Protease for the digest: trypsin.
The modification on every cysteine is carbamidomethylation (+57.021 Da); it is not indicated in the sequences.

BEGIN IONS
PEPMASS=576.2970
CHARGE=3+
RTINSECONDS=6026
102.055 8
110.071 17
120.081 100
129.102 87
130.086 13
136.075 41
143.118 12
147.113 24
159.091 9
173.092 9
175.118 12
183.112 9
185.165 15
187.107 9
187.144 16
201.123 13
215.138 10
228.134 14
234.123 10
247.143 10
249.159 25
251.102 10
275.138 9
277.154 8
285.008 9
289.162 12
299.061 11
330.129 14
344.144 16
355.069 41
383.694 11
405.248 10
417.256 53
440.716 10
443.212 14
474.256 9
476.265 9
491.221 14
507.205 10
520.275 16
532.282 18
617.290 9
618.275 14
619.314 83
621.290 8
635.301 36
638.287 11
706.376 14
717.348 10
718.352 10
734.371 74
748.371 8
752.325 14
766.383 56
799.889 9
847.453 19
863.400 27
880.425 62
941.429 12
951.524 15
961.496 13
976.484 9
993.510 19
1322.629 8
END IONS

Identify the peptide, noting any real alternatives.
KYIDDVLNFSDNRK
Probability: 99%

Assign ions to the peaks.
imm(F) 120.081
y(1)-H2O+ 129.102
y(1)-NH3+ 130.086
imm(Y) 136.075
y(1)+ 147.113
LN internal 228.134
YI-CO internal 249.159
b(2)-NH3+ 275.138
YI internal 277.154
DDV internal 330.129
IDD internal 344.144
y(6)++ 383.694
b(3)+ 405.248
y(3)+ 417.256
y(7)++ 440.716
IDDV internal 443.212
YIDD internal 507.205
b(4)+ 520.275
y(4)+ 532.282
b(5)-H2O+ 617.290
b(5)-NH3+ 618.275
y(5)+ 619.314
b(5)+ 635.301
a(6)+ 706.376
b(6)-NH3+ 717.348
b(6)+ 734.371
y(6)-H2O+ 748.371
y(6)+ 766.383
y(13)++ 799.889
b(7)+ 847.453
y(7)-NH3+ 863.400
y(7)+ 880.425
b(8)+ 961.496
y(8)-NH3+ 976.484
y(8)+ 993.510
y(11)+ 1322.629

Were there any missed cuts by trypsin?
2 missed, following K1 and R13.